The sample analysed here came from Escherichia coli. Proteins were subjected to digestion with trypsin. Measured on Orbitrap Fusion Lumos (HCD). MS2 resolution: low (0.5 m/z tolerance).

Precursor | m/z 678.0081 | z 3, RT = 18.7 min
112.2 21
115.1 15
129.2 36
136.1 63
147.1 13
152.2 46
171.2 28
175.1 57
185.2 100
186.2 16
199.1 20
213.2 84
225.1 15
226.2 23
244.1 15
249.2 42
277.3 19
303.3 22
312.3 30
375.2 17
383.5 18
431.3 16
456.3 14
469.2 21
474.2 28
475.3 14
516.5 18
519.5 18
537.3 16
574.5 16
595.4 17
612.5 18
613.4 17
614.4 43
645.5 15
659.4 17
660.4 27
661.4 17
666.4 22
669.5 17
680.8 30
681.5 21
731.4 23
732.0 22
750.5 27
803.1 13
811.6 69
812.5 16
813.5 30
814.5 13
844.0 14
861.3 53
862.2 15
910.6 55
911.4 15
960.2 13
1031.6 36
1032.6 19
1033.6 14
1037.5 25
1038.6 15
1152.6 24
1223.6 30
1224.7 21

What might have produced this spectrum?
LVVVC(cam)THADSHFEYAKR
Confidence: confident, 99%

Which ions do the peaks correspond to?
136.1 (Imm-Y), 152.2 (y2^2), 175.1 (y1), 185.2 (a2), 213.2 (b2), 303.3 (y2), 312.3 (b3), 519.5 (y8^2), 537.3 (y4), 574.5 (y14^3), 612.5 (y10^2), 666.4 (y5), 680.8 (y11^2), 731.4 (y12^2), 811.6 (y13^2), 813.5 (y6), 814.5 (y6+i), 861.3 (y14^2), 910.6 (y15^2), 960.2 (y16^2), 1037.5 (y8), 1038.6 (y8+i), 1152.6 (y9), 1223.6 (y10), 1224.7 (y10+i)

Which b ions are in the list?
b2 and b3.

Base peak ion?
m/z: 185.2 | Ion: a2 | Description: the first 2 residues (LV), charge 1+, minus CO

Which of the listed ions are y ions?
y1, y2, y4, y5, y6, y8, y9, y10, y11, y12, y13, y14, y15 and y16.

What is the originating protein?
Uncharacterized oxidoreductase YhhX (yhhX, P46853), residues 68 to 84.